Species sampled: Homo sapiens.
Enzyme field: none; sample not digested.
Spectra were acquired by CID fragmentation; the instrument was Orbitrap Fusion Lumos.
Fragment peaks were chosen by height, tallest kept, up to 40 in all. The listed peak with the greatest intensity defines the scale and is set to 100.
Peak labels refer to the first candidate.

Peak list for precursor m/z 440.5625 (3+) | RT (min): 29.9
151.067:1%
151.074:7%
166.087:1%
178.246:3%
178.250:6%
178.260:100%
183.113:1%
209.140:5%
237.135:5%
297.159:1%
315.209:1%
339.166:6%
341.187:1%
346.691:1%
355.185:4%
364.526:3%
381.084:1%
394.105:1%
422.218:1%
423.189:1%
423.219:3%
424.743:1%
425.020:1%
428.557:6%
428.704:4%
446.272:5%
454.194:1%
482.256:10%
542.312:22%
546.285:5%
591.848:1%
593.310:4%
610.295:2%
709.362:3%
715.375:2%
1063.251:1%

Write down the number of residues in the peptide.
Length: 11 residues.

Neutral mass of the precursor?
M = (m/z − 1.00728) × 3 = 1318.666 Da.

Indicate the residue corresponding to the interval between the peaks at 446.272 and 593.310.
They sit 147.038 apart, and that matches methionine (M) with oxidation (residue mass 147.035).

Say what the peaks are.
y4 446.272, y5 +M[Oxidation] 593.310, y5^2+ 297.159, y6^2+ +V 346.691, y7^2+ +R 424.743, y8^2+ +D 482.256, y9^2+ +Q 546.285, y9^3+ 364.526, b3-H2O 339.166, b4-H2O 454.194, b5-H2O 610.295, b6-H2O 709.362, b6-H2O^2+ 355.185, b7-H2O^2+ 428.704

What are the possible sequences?
EVQDRVM[Oxidation]LTGR (secure, 99%)